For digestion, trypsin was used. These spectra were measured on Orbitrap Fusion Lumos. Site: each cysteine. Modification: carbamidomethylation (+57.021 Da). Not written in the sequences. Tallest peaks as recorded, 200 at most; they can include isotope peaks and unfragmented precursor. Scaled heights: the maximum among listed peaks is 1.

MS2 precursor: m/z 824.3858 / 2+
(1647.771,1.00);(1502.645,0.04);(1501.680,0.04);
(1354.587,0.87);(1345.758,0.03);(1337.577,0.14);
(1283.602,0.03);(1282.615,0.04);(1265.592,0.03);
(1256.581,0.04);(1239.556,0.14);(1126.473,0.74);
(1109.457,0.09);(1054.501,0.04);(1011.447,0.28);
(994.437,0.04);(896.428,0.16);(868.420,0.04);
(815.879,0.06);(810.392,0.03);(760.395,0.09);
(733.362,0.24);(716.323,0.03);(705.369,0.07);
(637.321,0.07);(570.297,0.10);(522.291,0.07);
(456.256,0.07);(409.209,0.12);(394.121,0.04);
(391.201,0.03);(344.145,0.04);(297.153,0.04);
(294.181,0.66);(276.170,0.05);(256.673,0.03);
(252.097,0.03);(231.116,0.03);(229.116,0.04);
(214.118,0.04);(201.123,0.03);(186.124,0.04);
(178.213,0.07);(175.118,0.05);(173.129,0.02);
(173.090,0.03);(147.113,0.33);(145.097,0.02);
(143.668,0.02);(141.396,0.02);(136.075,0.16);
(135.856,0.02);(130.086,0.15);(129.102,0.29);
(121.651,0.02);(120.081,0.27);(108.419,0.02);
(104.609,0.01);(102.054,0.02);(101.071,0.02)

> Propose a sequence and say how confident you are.
RGIENYYDDLDFK
Confidence: almost certain

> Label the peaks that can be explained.
y1 +K 147.113, y2 +F 294.181, y3 +D 409.209, y4 +L 522.291, y5 +D 637.321, b4 456.256, b5 +N 570.297, b6 +Y 733.362, b7 +Y 896.428, b8 +D 1011.447, b9 +D 1126.473, b10 +L 1239.556, b11 +D 1354.587, b12 +F 1501.680, y1-H2O 129.102, y1-NH3 130.086, y2-H2O 276.170, y3-H2O 391.201, b6-NH3 716.323, b8-NH3 994.437, b9-NH3 1109.457, b11-NH3 1337.577, a6 705.369, precursor-NH3^2+ 815.879, precursor 1647.771, int(DL-CO) 201.123, int(DL) 229.116, int(DDL) 344.145, int(YDD) 394.121, imm E 102.054, imm F 120.081, imm Y 136.075